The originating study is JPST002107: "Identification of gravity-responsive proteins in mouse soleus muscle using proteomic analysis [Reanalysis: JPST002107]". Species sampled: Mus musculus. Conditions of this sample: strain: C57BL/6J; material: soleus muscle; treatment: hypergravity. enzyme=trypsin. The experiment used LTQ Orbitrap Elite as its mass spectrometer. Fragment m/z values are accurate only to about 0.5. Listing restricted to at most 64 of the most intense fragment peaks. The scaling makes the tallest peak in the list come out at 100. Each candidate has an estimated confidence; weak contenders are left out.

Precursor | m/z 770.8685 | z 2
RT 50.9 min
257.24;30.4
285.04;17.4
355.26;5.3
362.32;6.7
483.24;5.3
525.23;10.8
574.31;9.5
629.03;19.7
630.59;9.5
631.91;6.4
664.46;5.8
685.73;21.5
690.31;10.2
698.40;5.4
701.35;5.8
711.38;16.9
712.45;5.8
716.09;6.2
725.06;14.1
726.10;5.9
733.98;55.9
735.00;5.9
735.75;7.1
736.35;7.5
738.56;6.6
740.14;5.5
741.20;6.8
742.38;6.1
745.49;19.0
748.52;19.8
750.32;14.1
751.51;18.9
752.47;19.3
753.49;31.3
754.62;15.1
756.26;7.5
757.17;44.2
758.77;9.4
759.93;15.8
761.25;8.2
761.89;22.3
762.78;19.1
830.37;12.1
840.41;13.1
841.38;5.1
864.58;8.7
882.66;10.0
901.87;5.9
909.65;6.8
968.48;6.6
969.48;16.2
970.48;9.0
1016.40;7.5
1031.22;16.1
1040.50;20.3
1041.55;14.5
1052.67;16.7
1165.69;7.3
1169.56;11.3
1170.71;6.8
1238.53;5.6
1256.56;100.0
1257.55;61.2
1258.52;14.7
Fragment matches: 257.24 a2+ | 285.04 b2+ | 355.26 b3-NH3+ | 362.32 y3+ | 483.24 b4-H2O+ | 525.23 y4+ | 629.03 y10++ | 701.35 b6+ | 711.38 y5+ | 712.45 y5+ iso1 | 761.89 prec-H2O++ | 830.37 b7+ | 840.41 y6+ | 841.38 y6+ iso1 | 969.48 y7+ | 970.48 y7+ iso1 | 1016.40 b8+ | 1040.50 y8+ | 1041.55 y8+ iso1 | 1169.56 y9+ | 1170.71 y9+ iso1 | 1238.53 y10-H2O+ | 1256.56 y10+ | 1257.55 y10+ iso1
Best candidate: [Carbamidomethyl]-NISEAEEWYKSK (85%)
Chemical formula: C68H101N17O24; Calculated mass: 1539.7205 Da; Backbone bonds with an ion: 8 of 11; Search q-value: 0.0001; Protein match: Desmin (Des, P31001); Protein positions: 287-298; Species: Mus musculus; Stretches of unproven order: N1-I2, K10-K12